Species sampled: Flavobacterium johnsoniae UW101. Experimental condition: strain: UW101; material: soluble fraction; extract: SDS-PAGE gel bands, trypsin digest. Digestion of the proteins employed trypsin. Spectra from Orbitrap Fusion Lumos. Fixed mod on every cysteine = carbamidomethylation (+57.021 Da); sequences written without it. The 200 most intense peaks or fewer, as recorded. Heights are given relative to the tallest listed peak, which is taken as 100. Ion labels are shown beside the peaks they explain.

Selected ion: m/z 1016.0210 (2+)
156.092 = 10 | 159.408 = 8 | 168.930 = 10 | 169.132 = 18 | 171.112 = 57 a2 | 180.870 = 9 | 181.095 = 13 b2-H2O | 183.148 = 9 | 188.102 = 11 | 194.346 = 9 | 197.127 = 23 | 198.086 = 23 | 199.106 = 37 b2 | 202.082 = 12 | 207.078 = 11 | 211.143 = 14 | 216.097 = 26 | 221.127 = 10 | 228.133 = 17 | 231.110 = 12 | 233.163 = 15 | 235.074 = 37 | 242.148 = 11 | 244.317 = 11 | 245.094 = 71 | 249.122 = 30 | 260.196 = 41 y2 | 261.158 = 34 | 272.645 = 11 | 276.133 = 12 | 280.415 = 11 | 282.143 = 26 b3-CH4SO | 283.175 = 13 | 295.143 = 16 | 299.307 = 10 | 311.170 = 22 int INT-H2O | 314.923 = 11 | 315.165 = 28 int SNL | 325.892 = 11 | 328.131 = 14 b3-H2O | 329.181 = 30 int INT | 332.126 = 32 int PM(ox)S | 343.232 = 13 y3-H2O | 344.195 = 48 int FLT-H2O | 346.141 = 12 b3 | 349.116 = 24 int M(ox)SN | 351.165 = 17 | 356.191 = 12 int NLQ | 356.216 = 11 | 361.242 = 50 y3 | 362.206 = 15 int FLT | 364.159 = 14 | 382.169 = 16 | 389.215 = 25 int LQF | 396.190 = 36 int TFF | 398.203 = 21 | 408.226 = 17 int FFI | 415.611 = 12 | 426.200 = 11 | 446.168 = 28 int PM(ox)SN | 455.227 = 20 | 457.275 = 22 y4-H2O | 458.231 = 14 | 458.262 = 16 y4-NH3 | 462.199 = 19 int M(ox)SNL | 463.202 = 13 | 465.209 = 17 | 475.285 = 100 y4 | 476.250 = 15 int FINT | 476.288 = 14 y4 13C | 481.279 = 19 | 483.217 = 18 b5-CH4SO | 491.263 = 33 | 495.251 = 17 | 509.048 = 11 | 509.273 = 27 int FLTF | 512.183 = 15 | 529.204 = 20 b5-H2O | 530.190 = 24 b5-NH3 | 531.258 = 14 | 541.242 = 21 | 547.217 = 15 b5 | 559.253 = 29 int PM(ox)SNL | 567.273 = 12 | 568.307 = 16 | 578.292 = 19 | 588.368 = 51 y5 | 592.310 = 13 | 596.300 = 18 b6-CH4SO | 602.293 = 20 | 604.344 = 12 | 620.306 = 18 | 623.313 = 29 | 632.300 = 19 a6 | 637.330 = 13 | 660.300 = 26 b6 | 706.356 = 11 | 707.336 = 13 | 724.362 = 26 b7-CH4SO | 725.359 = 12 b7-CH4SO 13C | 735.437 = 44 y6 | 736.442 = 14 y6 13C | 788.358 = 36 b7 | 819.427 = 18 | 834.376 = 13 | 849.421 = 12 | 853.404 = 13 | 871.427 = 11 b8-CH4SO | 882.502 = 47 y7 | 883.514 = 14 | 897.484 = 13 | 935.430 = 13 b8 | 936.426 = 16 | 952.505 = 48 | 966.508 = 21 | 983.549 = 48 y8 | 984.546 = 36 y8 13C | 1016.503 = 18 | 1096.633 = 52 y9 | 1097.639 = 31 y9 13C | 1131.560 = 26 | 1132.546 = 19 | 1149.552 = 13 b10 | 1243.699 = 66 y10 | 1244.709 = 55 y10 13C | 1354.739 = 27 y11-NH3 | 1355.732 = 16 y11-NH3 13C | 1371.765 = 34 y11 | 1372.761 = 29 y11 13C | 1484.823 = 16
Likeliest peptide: TPM(ox)SNLQFLTFFINTIK
Confidence in the match: high
Modified residues: oxidation on M3
Chemical formula: C95H147N21O26S
Calculated monoisotopic mass: 2030.0547 Da
Mass error: -13.4 ppm
Source protein: Glutamine synthetase, catalytic region (Fjoh_2345, A5FHE2)
Species: Flavobacterium johnsoniae
Order not fixed by the main ion series: T1-P2, S4-N5, I16-K17